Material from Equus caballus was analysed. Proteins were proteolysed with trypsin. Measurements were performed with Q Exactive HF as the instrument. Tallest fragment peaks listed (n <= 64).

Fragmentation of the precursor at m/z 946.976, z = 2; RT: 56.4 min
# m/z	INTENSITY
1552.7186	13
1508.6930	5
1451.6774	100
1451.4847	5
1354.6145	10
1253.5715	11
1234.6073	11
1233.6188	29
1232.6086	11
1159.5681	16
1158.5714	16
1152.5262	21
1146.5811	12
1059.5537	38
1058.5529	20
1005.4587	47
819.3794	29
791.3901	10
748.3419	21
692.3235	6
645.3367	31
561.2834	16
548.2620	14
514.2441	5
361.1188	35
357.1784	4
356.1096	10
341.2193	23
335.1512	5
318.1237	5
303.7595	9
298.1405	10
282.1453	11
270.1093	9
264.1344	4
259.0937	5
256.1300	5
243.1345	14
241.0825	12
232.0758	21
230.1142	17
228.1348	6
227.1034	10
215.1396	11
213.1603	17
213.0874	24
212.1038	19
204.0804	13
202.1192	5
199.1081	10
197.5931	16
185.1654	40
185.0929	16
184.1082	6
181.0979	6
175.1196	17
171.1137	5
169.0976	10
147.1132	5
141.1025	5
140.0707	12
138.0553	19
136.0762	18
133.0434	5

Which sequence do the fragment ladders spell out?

A neutral mass of 1891.937 Da follows from the precursor at m/z 946.976 with charge 2+.

Reading from the C-terminal end, the y series starts at water plus a proton (19.018):
y1 175.1196: +156.1018 = R
y2 335.1512: +160.0316 = C(+57.02)
y4 548.2620: +213.1108 = perhaps G + R, or N + V (order unknown)
y6 748.3419: +200.0799 = perhaps A + E (order unknown)
y7 819.3794: +71.0375 = A
y8 1005.4587: +186.0793 = W
y9 1152.5262: +147.0675 = F
y10 1253.5715: +101.0453 = T
y11 1354.6145: +101.0430 = T
y12 1451.6774: +97.0629 = P
y13 1552.7186: +101.0412 = T
Step from the last y ion to MH+: 340.23 = a stretch of undetermined residues

Take a proton (1.007) as the start and read the b series from the N-terminus:
b2 213.1603: +212.1530 = perhaps L/I + V (order unknown)
b3 341.2193: +128.0590 = Q

These steps get as far as <gap 212.1530>QTPTTFWA<gap 200.0799><gap 213.1108>C(cam)R, leaving the gaps open.

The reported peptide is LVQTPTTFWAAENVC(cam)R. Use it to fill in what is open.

- LV: calculated 212.152, observed 212.1530
- AE: calculated 200.080, observed 200.0799
- NV: calculated 213.111, observed 213.1108
Peptide mass: 1891.925 Da (calculated).

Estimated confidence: 99%
What each peak is: [(133.04, "imm(C(cam))"), (175.12, "y_1+"), (185.17, "a_2+"), (213.16, "b_2+"), (318.12, "y_2-NH3+"), (335.15, "y_2+"), (341.22, "b_3+"), (548.26, "y_4+"), (748.34, "y_6+"), (819.38, "y_7+"), (1005.46, "y_8+"), (1152.53, "y_9+"), (1253.57, "y_10+"), (1354.61, "y_11+"), (1451.68, "y_12+"), (1552.72, "y_13+")]